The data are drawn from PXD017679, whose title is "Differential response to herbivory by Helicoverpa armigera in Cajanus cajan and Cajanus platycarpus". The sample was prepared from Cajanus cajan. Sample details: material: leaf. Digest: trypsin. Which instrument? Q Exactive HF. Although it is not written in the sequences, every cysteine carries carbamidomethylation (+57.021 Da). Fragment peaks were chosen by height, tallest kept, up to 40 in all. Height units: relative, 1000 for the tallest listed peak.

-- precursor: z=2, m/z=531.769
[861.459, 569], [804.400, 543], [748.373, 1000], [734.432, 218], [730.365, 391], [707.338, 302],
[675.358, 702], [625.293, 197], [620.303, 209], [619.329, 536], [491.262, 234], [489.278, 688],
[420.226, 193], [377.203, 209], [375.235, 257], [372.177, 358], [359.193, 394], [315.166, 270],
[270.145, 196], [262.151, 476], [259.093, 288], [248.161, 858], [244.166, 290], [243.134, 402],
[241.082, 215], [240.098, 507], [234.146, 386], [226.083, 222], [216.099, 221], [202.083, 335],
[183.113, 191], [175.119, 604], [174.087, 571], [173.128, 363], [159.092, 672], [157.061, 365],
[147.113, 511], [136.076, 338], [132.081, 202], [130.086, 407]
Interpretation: NSLEELETK
Certainty: confident, 99%
PTMs: none | Chemical formula: C44H75N11O19 | Calculated mass: 1061.5241 Da | Cleavages seen: 6 of 8 | From protein: Laminin-like protein epi-1 (KK1_021686, A0A151TM15)
Assignments:
[861.459, 569] = y7, [804.400, 543] = unassigned, [748.373, 1000] = y6, [734.432, 218] = unassigned, [730.365, 391] = y6-H2O, [707.338, 302] = unassigned,
[675.358, 702] = unassigned, [625.293, 197] = unassigned, [620.303, 209] = unassigned, [619.329, 536] = y5, [491.262, 234] = unassigned, [489.278, 688] = unassigned,
[420.226, 193] = unassigned, [377.203, 209] = y3, [375.235, 257] = unassigned, [372.177, 358] = int. LEE, [359.193, 394] = y3-H2O, [315.166, 270] = b3,
[270.145, 196] = unassigned, [262.151, 476] = unassigned, [259.093, 288] = unassigned, [248.161, 858] = y2, [244.166, 290] = unassigned, [243.134, 402] = unassigned,
[241.082, 215] = unassigned, [240.098, 507] = unassigned, [234.146, 386] = unassigned, [226.083, 222] = unassigned, [216.099, 221] = unassigned, [202.083, 335] = b2,
[183.113, 191] = unassigned, [175.119, 604] = unassigned, [174.087, 571] = a2, [173.128, 363] = unassigned, [159.092, 672] = unassigned, [157.061, 365] = unassigned,
[147.113, 511] = y1, [136.076, 338] = unassigned, [132.081, 202] = unassigned, [130.086, 407] = y1-NH3